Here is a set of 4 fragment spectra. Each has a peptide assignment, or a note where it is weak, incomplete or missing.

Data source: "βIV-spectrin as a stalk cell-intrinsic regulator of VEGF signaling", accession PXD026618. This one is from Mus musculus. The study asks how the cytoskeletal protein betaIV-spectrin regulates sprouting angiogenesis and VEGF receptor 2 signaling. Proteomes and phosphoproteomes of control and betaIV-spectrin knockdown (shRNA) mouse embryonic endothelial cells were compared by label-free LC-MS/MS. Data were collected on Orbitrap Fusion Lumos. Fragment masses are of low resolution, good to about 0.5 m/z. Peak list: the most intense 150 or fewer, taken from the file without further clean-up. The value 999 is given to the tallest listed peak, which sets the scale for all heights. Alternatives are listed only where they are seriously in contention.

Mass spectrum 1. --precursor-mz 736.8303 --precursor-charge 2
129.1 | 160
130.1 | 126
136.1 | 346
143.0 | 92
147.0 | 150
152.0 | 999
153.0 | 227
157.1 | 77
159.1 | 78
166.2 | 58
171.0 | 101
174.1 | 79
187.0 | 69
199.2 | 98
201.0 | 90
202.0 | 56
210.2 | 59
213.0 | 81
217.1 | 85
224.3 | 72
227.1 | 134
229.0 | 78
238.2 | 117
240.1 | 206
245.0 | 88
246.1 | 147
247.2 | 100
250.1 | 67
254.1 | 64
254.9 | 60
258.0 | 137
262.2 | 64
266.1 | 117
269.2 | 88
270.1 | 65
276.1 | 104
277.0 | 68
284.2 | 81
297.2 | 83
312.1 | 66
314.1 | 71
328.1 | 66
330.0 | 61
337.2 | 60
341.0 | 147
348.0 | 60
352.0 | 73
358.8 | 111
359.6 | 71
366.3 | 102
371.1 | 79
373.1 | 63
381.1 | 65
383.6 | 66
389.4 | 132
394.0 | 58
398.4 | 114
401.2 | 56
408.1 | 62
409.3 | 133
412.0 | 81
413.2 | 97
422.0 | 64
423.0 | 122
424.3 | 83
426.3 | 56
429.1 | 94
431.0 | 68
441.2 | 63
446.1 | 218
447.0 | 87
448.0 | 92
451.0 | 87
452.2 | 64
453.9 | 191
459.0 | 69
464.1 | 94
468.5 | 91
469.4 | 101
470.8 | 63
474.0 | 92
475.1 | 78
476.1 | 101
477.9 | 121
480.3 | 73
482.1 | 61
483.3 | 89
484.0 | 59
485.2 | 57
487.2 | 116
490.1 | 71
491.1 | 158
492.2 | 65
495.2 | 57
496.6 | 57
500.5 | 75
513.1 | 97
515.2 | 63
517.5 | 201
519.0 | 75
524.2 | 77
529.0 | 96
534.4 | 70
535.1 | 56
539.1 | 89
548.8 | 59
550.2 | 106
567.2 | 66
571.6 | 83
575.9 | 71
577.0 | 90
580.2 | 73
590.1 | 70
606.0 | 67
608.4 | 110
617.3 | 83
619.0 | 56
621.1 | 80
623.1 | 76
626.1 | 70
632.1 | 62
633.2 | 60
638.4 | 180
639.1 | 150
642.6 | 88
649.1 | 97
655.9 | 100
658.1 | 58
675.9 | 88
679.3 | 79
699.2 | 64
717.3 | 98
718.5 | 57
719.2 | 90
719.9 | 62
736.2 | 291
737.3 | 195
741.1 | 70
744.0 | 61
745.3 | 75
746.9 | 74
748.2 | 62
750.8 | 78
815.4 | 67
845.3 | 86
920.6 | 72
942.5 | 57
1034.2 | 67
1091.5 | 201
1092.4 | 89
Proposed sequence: none found

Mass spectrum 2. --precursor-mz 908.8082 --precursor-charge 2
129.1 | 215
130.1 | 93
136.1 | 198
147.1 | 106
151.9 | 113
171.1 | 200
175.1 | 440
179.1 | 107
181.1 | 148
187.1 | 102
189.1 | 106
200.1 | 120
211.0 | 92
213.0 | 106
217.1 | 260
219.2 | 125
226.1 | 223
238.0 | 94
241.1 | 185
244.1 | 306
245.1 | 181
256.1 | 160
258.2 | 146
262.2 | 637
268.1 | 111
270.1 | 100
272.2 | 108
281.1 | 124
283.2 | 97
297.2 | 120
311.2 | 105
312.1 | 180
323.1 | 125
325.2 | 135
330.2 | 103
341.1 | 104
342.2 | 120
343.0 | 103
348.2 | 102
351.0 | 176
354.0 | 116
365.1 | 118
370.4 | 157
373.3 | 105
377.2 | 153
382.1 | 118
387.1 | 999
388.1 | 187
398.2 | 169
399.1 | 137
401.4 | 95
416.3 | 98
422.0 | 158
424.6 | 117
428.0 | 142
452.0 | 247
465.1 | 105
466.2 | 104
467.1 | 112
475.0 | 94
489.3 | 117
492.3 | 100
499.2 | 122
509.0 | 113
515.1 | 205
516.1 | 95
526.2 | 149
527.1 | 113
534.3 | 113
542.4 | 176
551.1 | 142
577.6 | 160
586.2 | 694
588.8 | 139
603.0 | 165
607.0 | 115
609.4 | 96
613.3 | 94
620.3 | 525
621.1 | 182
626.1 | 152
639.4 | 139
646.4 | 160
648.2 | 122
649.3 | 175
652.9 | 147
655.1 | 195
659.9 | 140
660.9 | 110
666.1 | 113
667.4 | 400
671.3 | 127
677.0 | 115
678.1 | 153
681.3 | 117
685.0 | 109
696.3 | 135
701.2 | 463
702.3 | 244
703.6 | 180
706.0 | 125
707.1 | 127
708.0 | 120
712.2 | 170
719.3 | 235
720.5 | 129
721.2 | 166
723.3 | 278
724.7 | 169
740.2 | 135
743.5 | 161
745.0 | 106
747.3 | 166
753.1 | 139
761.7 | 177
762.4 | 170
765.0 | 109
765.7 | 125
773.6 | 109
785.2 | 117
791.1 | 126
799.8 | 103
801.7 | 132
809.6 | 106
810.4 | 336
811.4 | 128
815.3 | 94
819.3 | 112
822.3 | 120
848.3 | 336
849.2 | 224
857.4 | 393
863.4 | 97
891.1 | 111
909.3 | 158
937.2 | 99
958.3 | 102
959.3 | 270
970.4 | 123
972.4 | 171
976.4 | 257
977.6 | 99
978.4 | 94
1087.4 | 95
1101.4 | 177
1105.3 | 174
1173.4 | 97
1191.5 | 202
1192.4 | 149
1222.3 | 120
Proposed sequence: VDS[Phospho]S[Phospho]S[Phospho]EDGVDAKPDR, 0.99
Modifications: phosphorylation on S3, phosphorylation on S4 and phosphorylation on S5; Formula: C62H104N19O38P3; Calculated mass: 1815.6003 Da; Error: +0.9 ppm; Protein: Caspase-7 (Casp7, P97864); Position in protein: 14-28; Order taken from the database: V1-S3, G8-V9, P13-D14
Peaks accounted for: 175.1: y1; 187.1: a2; 354.0: a3; 382.1: b3; 387.1: y3; 388.1: y3 iso1; 515.1: y4; 516.1: y4 iso1; 586.2: y5; 701.2: y6; 702.3: y6 iso1; 810.4: y14-H3PO4++; 857.4: y8; 972.4: y9; 1101.4: y10

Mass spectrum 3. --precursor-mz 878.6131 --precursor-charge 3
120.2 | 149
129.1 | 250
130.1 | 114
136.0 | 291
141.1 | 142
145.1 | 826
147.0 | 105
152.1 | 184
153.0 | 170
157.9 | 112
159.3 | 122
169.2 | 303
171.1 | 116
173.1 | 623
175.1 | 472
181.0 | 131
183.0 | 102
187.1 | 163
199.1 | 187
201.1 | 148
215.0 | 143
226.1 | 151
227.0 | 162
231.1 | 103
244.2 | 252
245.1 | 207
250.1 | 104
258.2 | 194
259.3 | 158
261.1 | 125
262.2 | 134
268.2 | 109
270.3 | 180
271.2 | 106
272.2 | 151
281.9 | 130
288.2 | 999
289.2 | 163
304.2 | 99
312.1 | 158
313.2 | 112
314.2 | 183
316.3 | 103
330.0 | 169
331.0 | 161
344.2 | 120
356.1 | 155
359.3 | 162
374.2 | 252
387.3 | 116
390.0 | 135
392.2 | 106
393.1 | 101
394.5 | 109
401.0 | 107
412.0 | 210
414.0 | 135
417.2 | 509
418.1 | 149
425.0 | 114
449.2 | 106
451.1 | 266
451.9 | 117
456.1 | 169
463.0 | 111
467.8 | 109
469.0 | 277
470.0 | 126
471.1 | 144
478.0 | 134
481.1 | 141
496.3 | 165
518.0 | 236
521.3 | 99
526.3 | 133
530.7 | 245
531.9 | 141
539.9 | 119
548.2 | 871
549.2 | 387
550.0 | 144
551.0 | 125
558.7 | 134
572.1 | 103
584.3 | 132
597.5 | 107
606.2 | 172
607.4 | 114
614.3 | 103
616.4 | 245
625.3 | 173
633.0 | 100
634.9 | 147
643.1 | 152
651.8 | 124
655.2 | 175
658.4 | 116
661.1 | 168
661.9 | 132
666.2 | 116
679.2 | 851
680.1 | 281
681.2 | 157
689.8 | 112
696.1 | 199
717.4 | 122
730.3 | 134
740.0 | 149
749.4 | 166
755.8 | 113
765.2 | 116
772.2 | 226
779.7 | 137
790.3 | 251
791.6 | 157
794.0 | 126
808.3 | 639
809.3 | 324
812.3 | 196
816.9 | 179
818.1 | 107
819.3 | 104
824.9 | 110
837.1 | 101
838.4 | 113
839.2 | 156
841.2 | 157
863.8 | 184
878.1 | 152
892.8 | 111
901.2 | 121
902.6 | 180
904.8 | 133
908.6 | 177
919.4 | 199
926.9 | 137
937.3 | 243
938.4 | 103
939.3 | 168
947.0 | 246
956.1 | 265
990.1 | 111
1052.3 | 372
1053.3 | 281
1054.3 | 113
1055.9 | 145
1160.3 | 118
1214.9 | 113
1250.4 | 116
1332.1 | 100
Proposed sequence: TAAGEYDS[Phospho]DS[Phospho]ES[Phospho]EDEEMMEIR, 0.55; or TAAGEY[Phospho]DS[Phospho]DS[Phospho]ESEDEEMMEIR, 0.20; or TAAGEY[Phospho]DS[Phospho]DSES[Phospho]EDEEMMEIR, 0.15; or TAAGEY[Phospho]DSDS[Phospho]ES[Phospho]EDEEMMEIR, 0.05
Too few site-determining ions to place the modification firmly.
Protein: GTP-binding protein 4 (Gtpbp4, Q99ME9); Position in protein: 461-481
Peaks accounted for for the leading candidate: 136.0: imm Y; 145.1: a2; 173.1: b2; 175.1: y1; 244.2: b3; 288.2: y2; 417.2: y3; 418.1: y3 iso1; 548.2: y4; 549.2: y4 iso1; 679.2: y5; 680.1: y5 iso1; 808.3: y6; 809.3: y6 iso1; 937.3: y7; 938.4: y7 iso1; 1052.3: y8; 1053.3: y8 iso1

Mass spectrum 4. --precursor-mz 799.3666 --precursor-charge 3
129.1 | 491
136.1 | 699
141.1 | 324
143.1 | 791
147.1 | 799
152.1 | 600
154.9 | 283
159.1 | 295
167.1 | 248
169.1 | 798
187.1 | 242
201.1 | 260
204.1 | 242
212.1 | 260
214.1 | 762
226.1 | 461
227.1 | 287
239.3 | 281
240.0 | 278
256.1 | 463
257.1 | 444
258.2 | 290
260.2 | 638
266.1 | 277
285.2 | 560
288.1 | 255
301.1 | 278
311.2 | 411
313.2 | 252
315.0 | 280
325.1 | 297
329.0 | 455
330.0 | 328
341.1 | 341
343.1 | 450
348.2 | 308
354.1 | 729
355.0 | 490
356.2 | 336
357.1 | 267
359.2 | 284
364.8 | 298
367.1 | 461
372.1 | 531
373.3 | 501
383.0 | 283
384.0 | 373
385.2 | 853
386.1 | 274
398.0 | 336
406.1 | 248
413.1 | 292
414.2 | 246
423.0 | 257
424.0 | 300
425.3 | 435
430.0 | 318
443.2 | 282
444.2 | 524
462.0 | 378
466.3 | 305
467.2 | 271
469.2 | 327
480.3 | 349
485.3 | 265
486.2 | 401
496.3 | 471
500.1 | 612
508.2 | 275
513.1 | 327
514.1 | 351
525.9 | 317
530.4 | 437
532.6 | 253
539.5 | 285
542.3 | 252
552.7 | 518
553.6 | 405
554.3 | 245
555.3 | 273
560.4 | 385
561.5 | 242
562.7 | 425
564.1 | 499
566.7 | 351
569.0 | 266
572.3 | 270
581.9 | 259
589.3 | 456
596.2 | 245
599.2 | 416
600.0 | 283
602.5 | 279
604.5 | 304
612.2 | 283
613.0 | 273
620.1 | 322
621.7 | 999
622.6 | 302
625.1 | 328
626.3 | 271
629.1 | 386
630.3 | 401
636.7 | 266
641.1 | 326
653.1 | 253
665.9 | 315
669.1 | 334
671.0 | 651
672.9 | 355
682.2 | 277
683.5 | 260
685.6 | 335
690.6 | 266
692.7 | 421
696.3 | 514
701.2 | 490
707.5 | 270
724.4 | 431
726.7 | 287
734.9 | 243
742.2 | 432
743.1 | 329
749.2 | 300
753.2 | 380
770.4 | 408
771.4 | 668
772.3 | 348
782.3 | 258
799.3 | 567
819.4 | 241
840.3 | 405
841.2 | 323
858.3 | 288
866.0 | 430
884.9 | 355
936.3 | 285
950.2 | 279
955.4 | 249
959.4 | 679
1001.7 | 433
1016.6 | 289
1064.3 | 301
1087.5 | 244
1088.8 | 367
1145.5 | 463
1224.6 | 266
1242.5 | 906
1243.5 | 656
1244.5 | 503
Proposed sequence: AAAASAAEAGIATPGTEDS[Phospho]DDALLK, 0.98
Modifications: phosphorylation on S19; Formula: C96H159N26O43P; Calculated mass: 2395.0792 Da; Error: -0.5 ppm; Protein: 26S proteasome non-ATPase regulatory subunit 4 (Psmd4, O35226); Position in protein: 238-262; Order taken from the database: A7-G10, I11-A12, G15-D21
Peaks accounted for: 143.1: b2; 147.1: y1; 214.1: b3; 260.2: y2; 285.2: b4; 372.1: b5; 373.3: y3; 443.2: b6; 444.2: y4; 542.3: y5-NH3; 671.0: y12++; 771.4: b10; 772.3: b10 iso1; 858.3: y8-H3PO4; 955.4: b12; 1145.5: y11-H3PO4; 1243.5: y11; 1244.5: y11 iso1